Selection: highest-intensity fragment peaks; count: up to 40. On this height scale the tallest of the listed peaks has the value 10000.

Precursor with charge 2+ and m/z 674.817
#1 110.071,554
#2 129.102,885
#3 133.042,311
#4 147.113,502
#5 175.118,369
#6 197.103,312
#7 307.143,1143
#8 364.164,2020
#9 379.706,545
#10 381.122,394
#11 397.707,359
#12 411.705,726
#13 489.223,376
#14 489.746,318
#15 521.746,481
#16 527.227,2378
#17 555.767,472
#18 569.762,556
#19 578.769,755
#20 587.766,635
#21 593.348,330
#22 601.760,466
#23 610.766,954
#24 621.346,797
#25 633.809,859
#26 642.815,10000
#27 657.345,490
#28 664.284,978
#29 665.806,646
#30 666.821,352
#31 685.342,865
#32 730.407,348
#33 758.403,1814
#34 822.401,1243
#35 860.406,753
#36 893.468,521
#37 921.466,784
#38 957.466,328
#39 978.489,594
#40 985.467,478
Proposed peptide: GRQM[+15.9949]PVHYGC[+57.0215]K
How sure: very high, 99%
Calculated mass: 1347.6176 Da
Backbone bonds with an ion: 6 of 10
Precursor neutral mass: 1347.619 Da
Order not fixed by the main ion series: G1-M4, P5-V6
Fragment ions: 147.11: y1, 307.14: y2, 364.16: y3, 527.23: y4, 664.28: y5, 860.41: y7, 489.22: b4, 685.34: b6, 822.40: b7, 411.71: b7^2, 985.47: b8, 521.75: b9^2, 601.76: b10^2, 129.10: y1-H2O, 197.10: b2-NH3, 621.35: b6-CH4SO, 758.40: b7-CH4SO, 921.47: b8-CH4SO, 978.49: b9-CH4SO, 657.35: a6, 957.47: a8, 642.82: precursor-CH4SO^2, 665.81: precursor-H2O^2, 381.12: internal-YGC[+57.0215], 110.07: imm. H, 133.04: imm. C(cam)

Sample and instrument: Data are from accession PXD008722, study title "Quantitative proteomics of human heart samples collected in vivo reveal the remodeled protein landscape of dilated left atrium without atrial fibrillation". Sample: Homo sapiens. Conditions of this sample: material: right atrium biopsy; clinical group: mitral valve regurgitation; fraction: 9. Protein digestion was performed with trypsin. Precursors were fragmented using HCD; instrument: Q Exactive.